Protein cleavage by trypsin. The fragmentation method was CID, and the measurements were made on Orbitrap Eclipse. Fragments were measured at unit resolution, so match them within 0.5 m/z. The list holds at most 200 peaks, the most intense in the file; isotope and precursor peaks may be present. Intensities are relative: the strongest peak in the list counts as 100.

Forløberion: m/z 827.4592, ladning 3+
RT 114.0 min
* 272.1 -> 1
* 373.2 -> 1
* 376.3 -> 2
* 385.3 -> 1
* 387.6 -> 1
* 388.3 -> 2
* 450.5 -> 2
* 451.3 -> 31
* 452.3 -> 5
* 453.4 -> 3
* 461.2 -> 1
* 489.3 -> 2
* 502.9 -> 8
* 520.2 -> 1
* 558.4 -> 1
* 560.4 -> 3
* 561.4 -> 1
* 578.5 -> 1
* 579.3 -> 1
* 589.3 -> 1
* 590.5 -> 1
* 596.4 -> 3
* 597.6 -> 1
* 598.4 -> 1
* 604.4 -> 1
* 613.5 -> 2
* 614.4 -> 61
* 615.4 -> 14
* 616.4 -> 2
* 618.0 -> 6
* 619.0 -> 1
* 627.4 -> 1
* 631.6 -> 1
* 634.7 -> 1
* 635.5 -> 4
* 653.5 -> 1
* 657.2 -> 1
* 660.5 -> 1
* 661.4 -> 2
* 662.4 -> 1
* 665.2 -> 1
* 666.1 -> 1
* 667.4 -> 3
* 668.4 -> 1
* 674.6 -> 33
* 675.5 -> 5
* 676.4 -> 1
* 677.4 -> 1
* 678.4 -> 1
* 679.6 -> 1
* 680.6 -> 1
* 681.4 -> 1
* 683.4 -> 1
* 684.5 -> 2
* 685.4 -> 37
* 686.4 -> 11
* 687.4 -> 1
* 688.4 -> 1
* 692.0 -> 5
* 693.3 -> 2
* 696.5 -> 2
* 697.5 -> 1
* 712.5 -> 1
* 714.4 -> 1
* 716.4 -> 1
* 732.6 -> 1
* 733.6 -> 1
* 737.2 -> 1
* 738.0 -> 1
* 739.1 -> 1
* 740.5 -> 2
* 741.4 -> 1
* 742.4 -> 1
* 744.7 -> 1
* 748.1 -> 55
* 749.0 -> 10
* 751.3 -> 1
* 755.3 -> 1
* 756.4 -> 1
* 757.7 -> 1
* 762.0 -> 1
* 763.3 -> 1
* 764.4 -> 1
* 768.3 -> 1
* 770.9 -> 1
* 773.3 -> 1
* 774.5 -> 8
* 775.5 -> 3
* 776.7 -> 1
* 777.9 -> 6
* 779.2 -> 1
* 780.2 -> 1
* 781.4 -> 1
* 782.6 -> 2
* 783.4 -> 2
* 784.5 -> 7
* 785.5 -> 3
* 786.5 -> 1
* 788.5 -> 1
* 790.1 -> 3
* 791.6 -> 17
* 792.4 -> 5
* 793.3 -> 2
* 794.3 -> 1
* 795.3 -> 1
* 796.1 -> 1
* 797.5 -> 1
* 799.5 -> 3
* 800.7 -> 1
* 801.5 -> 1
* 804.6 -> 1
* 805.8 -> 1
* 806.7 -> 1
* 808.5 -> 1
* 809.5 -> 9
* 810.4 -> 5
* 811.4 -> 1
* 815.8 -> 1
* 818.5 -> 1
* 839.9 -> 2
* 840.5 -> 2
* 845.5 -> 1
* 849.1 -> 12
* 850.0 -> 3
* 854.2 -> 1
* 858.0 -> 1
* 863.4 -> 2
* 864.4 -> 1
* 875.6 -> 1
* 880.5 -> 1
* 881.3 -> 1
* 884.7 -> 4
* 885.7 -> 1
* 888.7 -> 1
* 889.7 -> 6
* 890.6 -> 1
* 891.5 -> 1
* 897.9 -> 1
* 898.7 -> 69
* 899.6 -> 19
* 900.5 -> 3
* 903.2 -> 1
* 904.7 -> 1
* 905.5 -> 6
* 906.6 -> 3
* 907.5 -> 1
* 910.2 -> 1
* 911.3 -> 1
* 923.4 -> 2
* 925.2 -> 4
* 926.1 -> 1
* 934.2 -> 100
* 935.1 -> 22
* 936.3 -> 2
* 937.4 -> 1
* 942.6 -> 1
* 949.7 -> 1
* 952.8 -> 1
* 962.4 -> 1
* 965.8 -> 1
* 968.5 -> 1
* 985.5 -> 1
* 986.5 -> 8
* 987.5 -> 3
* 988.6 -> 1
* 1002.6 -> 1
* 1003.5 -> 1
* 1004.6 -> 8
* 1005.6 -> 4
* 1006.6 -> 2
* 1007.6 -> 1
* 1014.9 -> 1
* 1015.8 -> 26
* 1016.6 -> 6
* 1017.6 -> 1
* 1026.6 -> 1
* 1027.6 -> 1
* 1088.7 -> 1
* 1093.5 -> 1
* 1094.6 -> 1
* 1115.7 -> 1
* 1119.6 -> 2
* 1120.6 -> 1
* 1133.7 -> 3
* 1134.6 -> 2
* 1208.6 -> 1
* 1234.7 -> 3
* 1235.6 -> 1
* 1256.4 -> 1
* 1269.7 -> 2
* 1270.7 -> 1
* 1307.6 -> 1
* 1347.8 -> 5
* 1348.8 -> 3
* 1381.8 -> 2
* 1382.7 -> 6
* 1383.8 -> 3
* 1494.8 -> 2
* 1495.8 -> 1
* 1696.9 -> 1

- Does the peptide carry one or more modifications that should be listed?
  Yes, it is modified: a TMTpro tag on the N-terminus and a TMTpro tag on K17.

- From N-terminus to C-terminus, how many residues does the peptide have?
  It has 17 residues.

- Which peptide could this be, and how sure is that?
  (tmtpro)-AIATLMVDDLFSDVAYK(tmtpro), 99%

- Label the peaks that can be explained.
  [(451.3, "y1"), (452.3, "y1 M+1"), (489.3, "b2"), (560.4, "b3"), (561.4, "b3 M+1"), (596.4, "y2-H2O"), (614.4, "y2"), (615.4, "y2 M+1"), (618.0, "b9++"), (661.4, "b4"), (662.4, "b4 M+1"), (667.4, "y3-H2O"), (668.4, "y3-H2O M+1"), (674.6, "b10++"), (685.4, "y3"), (686.4, "y3 M+1"), (748.1, "b11++"), (774.5, "b5"), (775.5, "b5 M+1"), (782.6, "b12-H2O++"), (784.5, "y4"), (785.5, "y4 M+1"), (791.6, "b12++"), (849.1, "b13++"), (898.7, "b14++"), (905.5, "b6"), (906.6, "b6 M+1"), (934.2, "b15++"), (986.5, "y6"), (1004.6, "b7"), (1005.6, "b7 M+1"), (1015.8, "b16++"), (1119.6, "b8"), (1120.6, "b8 M+1"), (1133.7, "y7"), (1134.6, "y7 M+1"), (1234.7, "b9"), (1235.6, "b9 M+1"), (1347.8, "b10"), (1348.8, "b10 M+1"), (1494.8, "b11"), (1495.8, "b11 M+1")]